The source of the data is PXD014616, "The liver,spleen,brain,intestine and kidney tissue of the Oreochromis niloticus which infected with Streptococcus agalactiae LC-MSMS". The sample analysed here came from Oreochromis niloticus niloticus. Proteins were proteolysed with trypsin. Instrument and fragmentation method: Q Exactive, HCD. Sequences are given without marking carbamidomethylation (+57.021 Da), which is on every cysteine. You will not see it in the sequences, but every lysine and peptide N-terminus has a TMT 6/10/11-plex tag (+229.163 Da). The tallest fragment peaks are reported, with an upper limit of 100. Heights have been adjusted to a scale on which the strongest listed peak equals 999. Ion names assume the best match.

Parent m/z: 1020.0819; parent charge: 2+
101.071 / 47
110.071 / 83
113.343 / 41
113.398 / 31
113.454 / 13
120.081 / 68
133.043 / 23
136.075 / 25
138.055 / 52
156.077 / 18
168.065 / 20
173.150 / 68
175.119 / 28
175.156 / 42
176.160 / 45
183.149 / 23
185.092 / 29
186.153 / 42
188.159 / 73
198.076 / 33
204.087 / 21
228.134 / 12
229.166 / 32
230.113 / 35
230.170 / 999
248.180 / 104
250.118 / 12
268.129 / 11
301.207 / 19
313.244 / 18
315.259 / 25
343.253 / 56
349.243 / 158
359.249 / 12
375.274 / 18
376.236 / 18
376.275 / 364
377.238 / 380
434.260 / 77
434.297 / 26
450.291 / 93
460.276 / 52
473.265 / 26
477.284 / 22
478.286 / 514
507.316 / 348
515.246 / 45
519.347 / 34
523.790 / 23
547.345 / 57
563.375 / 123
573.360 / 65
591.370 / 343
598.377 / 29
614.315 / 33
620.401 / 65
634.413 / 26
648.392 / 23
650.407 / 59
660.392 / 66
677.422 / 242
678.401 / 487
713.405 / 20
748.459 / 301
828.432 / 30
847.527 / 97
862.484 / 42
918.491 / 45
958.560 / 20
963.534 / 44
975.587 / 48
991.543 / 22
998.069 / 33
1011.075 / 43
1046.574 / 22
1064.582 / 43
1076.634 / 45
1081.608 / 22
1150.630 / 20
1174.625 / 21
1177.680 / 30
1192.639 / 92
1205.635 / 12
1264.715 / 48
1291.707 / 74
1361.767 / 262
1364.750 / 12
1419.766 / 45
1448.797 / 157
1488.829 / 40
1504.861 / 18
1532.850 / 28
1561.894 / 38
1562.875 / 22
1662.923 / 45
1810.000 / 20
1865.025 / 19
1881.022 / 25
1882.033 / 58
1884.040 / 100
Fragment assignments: 376.275 = y1 | 507.316 = y2 | 620.401 = y3 | 677.422 = y4 | 748.459 = y5 | 847.527 = y6 | 975.587 = y7 | 1076.634 = y8 | 1177.680 = y9 | 1264.715 = y10 | 1361.767 = y11 | 1448.797 = y12 | 1561.894 = y13 | 1662.923 = y14 | 377.238 = b1 | 478.286 = b2 | 591.370 = b3 | 678.401 = b4 | 862.484 = b6 | 963.534 = b7 | 1064.582 = b8 | 1192.639 = b9 | 1291.707 = b10 | 1419.766 = b12 | 1532.850 = b13 | 359.249 = y1-NH3 | 958.560 = y7-NH3 | 460.276 = b2-H2O | 573.360 = b3-H2O | 660.392 = b4-H2O | 1046.574 = b8-H2O | 1174.625 = b9-H2O | 349.243 = a1 | 450.291 = a2 | 563.375 = a3 | 650.407 = a4 | 1504.861 = a13 | 1011.075 = parent-H2O++ | 185.092 = internal-SP | 228.134 = internal-QV | 230.113 = internal-TQ | 515.246 = internal-PSTTQ | 614.315 = internal-PSTTQV | 101.071 = immonium Q | 120.081 = immonium F | 230.170 = intact tag
Possible peptides:
1. FTISPSTTQVAGIMK (confidence 99%)
Mods: only the fixed ones
Chemical formula: C86[13C]8H157N19[15N]2O26S
Share of listed intensity explained: 77%
Bonds covered: 14 of 14
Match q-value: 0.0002